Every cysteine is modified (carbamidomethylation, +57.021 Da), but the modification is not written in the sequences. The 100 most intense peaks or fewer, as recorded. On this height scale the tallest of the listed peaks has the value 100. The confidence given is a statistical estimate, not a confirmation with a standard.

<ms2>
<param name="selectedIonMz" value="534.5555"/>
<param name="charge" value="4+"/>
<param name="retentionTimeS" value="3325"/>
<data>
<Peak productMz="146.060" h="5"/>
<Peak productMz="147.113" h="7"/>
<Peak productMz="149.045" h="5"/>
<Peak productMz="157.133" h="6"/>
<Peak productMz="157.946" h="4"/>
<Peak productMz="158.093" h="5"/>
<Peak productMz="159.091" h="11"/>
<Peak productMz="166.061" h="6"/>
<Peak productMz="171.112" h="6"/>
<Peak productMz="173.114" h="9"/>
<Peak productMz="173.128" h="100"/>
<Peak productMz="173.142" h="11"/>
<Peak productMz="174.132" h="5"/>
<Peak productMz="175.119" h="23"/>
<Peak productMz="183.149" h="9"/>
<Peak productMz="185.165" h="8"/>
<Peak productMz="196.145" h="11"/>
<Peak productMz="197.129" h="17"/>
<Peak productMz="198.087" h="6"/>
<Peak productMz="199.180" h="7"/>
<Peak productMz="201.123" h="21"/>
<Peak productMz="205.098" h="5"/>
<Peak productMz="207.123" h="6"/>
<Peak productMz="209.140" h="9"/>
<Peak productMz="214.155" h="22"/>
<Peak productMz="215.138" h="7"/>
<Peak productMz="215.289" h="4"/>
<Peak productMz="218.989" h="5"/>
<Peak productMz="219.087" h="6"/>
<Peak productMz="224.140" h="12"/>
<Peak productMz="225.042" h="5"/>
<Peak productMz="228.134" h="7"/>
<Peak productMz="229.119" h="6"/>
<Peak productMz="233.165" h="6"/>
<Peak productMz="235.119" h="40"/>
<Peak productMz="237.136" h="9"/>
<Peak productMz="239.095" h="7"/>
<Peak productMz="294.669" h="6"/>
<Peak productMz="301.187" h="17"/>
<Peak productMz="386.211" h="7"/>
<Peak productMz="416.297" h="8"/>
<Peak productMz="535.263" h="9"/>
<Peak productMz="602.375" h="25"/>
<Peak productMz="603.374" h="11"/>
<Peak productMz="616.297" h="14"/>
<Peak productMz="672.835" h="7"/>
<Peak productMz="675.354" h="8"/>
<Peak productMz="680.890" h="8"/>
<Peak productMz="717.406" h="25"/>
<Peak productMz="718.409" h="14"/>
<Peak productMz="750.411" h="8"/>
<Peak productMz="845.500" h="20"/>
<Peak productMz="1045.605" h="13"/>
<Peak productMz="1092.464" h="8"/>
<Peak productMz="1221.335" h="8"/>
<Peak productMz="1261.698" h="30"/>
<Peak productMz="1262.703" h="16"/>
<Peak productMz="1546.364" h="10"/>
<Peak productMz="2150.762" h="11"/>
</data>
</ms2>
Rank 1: TVQIVPHVTDSIKDWLKR (confidence 0.99)
Molecular formula: C97H159N27O27 | Calculated monoisotopic mass: 2134.1899 Da | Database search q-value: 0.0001 | From protein: CTP synthase (MMYC01_210258, A0A175VNK9)
Matched peaks:
ion	m/z
y(1)-NH3	158.09
W immonium	159.09
a(2)	173.13
a(2) 13C	174.13
y(1)	175.12
int(VP)	197.13
b(2)	201.12
int(PH-CO)	207.12
int(HV-CO)	209.14
int(VQ)	228.13
int(PH)	235.12
int(HV)	237.14
a(3)	301.19
y(3)	416.30
y(4)	602.38
y(4) 13C	603.37
y(11)++	680.89
y(5)	717.41
y(5) 13C	718.41
y(6)	845.50
y(8)	1045.61
y(10)	1261.70
y(10) 13C	1262.70

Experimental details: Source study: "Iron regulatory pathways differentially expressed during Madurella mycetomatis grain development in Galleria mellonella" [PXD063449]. Species: Madurella mycetomatis. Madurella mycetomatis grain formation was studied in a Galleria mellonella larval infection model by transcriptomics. Experimental condition: strain: MM55; material: mycelia; treatment: iron limitation; time: 7 days; medium: iron-deplete yeast nitrogen base with glucose and glutamine, pH 6.5; extract: SDS lysate, FASP tryptic digest. Protease: trypsin. Run on Q Exactive, fragmented with HCD.